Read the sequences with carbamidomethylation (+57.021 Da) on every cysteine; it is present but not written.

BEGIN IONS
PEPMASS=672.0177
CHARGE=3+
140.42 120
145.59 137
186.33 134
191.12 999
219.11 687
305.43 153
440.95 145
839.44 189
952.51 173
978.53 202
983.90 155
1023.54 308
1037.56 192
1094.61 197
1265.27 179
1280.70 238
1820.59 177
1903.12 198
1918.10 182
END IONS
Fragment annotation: y7 839.44, y8 +L 952.51, y9 +A 1023.54, y10 +A 1094.61, b2 +AF 219.11, a2 191.12
Candidate sequences:
  AFLSSIDWAALLVDEAHR	90%
Calculated monoisotopic mass: 2013.0320 Da; Precursor error: -0.3 ppm; Bonds covered: 5 of 17; Source protein: Chromodomain-helicase-DNA-binding protein 1 (chd-1, O17909); Residues: 525-542; Protein's organism: Caenorhabditis elegans

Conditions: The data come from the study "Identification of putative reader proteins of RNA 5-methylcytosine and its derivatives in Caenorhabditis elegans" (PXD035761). Taxon: Caenorhabditis elegans. The sample: material: whole worm lysate, RNA bait pulldown; time: gravid adult; medium: NGM plates with E. coli HB101. Protein cleavage by trypsin. MS used: Q Exactive. The peak lists were processed by MaxQuant, which moves fragments of known charge to their 1+ m/z.